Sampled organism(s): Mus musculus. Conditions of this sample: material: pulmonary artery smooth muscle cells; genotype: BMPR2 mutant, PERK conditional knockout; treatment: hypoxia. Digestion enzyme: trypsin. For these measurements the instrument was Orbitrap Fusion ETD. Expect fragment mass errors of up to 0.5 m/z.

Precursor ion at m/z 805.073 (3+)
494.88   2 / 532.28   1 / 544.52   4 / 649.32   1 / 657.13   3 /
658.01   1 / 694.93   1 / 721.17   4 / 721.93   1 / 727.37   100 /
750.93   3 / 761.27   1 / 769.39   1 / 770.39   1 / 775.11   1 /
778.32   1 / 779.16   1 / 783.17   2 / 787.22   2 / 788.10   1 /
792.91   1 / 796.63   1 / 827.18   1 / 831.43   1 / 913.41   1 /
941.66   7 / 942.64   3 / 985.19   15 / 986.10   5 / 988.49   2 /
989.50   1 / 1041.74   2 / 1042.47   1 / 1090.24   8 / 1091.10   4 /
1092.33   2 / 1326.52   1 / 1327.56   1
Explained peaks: 494.88 is y9(2+), 544.52 is y10(2+), 941.66 is y18(2+), 985.19 is y19(2+), 657.13 is y19(3+), 1090.24 is y21(2+), 727.37 is y21(3+)
Interpretation: YAPISGGDHAEIDVPKSQQATTK 90%
Elemental formula: C104H165N29O37
Monoisotopic mass: 2412.1921 Da
Intensity explained: 72%
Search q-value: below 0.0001
Taxon: Mus musculus